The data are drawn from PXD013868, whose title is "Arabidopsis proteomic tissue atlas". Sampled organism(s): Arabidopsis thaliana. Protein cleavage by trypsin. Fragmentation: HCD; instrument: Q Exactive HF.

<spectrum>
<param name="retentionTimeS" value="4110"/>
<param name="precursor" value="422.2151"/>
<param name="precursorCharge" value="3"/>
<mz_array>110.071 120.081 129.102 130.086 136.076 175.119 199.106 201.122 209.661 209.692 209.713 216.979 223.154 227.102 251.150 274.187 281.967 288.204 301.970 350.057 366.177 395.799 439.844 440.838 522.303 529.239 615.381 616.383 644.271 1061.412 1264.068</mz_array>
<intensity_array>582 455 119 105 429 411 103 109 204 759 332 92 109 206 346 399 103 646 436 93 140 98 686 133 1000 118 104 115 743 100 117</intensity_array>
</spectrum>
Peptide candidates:
  HLDYDVTFVR (firm, 99%)
Mods: none
Formula: C58H85N15O17
Error: -1.0 ppm
Backbone bonds with an ion: 7 of 9
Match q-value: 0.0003
Source protein: Cysteine--tRNA ligase 2, cytoplasmic (At5g38830, B3LFA4)
Location: 62-71
Organism: Arabidopsis thaliana
Annotated peaks: H immonium = 110.07, F immonium = 120.08, Y immonium = 136.08, y1 = 175.12, int(VT) = 201.12, a2 = 223.15, b2 = 251.15, y2 = 274.19, b3 = 366.18, y4 = 522.30, b4 = 529.24, b5 = 644.27